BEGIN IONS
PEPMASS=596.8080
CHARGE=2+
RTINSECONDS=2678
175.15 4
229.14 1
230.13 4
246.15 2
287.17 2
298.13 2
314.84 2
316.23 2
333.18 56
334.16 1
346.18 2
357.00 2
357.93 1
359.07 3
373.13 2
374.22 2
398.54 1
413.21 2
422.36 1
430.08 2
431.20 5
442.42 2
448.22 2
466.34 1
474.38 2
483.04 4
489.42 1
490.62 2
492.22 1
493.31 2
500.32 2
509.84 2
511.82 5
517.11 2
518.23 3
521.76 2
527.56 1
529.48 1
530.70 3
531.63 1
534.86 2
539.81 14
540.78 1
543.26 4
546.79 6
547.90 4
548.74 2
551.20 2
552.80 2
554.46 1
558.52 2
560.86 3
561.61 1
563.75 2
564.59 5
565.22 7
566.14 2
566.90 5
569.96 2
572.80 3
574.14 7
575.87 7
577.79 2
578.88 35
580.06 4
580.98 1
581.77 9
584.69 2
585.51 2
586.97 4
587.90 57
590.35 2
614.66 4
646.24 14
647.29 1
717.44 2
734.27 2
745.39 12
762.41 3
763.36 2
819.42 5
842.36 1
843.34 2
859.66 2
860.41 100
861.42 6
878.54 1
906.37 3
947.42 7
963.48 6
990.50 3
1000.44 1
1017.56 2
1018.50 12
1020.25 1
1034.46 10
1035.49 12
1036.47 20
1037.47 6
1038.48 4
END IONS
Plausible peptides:
  (+229.16)-GSGSQVDSAR (near certain, 99%)
Mods: a TMT 6/10/11-plex tag on the N-terminus
Elemental formula: C44[13C]4H82N15[15N]O19
Monoisotopic mass: 1191.6047 Da
Mass error: -2.7 ppm
Source protein: 26S proteasome non-ATPase regulatory subunit 2 (Psmd2, Q4FZT9)
Protein's organism: Rattus norvegicus
Residues whose order the peaks leave open: none
Peak annotations: 860.41 (b(7)); 587.90 (prec-H2O^2+); 333.18 (y(3)); 646.24 (b(5)); 745.39 (b(6)); 1018.50 (b(9)); 947.42 (b(8)); 861.42 (b(7) iso1); 819.42 (y(8)); 175.15 (y(1)); 906.37 (y(9)); 762.41 (y(7)); 518.23 (b(4)); 990.50 (a(9)); 246.15 (y(2)); 316.23 (y(3)-NH3); 346.18 (a(2)); 717.44 (a(6)); 374.22 (b(2)); 287.17 (b(1)); 500.32 (b(4)-H2O); 763.36 (y(7) iso1); 647.29 (b(5) iso1)

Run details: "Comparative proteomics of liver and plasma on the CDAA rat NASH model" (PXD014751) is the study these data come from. The biological material was derived from Rattus norvegicus. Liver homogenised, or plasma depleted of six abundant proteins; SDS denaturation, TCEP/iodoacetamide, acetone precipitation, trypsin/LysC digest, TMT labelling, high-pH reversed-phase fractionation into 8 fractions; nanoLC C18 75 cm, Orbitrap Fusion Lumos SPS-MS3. Digest: trypsin. Spectra were acquired by CID fragmentation; the instrument was Orbitrap Fusion Lumos. The fragment scans are low resolution (about ±0.5 m/z).